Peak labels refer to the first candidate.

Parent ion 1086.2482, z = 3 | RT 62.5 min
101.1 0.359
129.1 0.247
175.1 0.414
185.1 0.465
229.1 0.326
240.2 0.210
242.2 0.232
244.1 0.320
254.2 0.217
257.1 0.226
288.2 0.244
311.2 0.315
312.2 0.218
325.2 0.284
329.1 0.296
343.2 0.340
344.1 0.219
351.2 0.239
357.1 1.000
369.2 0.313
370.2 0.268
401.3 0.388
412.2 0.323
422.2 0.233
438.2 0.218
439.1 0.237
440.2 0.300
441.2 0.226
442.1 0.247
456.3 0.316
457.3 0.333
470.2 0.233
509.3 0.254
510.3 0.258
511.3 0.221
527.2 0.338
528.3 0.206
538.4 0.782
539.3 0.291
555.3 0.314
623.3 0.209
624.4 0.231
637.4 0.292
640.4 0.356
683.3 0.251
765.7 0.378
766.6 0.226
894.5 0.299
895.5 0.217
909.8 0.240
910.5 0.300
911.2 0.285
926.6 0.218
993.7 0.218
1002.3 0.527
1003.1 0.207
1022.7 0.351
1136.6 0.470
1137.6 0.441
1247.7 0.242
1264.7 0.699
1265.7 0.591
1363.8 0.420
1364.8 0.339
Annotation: b3 357.1 | y4 538.4 | y10 1264.7 | y10 isotope 1265.7 | y18²⁺ 1002.3 | y9 1136.6 | y11 1363.8 | y1 175.1 | y3 401.3 | y8 1022.7 | y11 isotope 1364.8 | b2 229.1 | y7 894.5 | a3 329.1 | y5 637.4 | y2 288.2 | y10-NH3 1247.7 | y16²⁺ 909.8 | b4 470.2 | b9 926.6 | y7 isotope 895.5
Plausible peptides:
* LDQLSGAQLAGSLPSPSSAIVQNQEQVHLLR, secure
PTMs: none | Monoisotopic mass: 3255.7212 Da | Error: +0.5 ppm

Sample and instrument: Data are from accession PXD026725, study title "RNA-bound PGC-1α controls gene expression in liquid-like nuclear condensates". The sample material stems from Mus musculus. The protease used was trypsin. Low-resolution MS/MS; allow 0.5 m/z on fragment masses.